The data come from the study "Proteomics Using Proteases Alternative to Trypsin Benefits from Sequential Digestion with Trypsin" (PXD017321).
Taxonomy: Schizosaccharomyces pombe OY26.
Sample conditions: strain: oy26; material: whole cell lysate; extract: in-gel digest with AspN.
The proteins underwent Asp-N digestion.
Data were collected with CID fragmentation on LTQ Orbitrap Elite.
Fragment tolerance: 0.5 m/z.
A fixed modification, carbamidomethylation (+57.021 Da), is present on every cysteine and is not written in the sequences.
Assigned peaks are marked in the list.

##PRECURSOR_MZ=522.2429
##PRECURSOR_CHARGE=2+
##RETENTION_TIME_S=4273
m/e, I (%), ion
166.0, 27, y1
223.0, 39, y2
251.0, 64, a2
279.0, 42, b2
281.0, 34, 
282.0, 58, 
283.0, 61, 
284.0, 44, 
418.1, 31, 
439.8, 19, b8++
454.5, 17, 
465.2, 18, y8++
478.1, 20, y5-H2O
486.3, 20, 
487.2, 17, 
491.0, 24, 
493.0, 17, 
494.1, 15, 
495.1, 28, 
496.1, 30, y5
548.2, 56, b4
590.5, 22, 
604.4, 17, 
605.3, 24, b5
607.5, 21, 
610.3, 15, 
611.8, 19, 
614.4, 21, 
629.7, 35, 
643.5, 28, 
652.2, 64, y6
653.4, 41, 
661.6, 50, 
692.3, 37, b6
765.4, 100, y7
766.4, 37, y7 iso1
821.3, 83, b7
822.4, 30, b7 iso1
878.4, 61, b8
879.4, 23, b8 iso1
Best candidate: DYLRGSEGF, 99%
Modifications: none | Error: -0.7 ppm | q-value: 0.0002